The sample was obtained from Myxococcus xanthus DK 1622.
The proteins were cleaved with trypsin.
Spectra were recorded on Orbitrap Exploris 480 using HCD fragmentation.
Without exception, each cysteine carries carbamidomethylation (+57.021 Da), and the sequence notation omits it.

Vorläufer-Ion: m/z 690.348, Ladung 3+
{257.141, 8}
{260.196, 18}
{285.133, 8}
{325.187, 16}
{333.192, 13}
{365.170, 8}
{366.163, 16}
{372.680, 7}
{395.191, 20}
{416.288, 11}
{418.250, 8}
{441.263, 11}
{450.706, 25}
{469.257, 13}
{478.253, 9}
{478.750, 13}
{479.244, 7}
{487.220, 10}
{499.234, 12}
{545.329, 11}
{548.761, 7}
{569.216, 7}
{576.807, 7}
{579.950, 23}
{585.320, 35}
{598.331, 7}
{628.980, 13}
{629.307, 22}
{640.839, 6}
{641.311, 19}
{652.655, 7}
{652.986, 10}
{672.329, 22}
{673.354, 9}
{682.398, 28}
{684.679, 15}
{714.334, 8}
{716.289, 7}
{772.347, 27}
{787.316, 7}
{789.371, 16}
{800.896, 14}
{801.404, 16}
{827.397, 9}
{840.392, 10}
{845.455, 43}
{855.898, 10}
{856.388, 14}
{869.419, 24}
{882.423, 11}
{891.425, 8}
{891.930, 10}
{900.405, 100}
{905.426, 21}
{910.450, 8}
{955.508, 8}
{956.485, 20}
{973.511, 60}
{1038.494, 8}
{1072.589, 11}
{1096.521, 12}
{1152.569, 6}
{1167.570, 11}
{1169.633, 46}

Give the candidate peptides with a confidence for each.
LAFHGDMQPVQYHEGVLK (prob. 0.99)

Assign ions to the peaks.
int(FH-28) = 257.141, y2 = 260.196, int(FH) = 285.133, int(QPV) = 325.187, y4 = 416.288, a4 = 441.263, b8^2 = 450.706, b4 = 469.257, y8-18^2 = 478.253, y8-17^2 = 478.750, b9^2 = 499.234, y5 = 545.329, b10^2 = 548.761, y10-17^2 = 576.807, y15^3 = 579.950, y10^2 = 585.320, y11-17^2 = 640.839, b6 = 641.311, y17^3 = 652.655, y17^3 isotope = 652.986, y6 = 682.398, p-17^3 = 684.679, b7 = 772.347, y14^2 = 800.896, y14^2 isotope = 801.404, y7 = 845.455, b15^2 = 855.898, y15^2 = 869.419, b8 = 900.405, b16^2 = 905.426, y8-18 = 955.508, y8-17 = 956.485, y8 = 973.511, y9 = 1072.589, b10 = 1096.521, y10 = 1169.633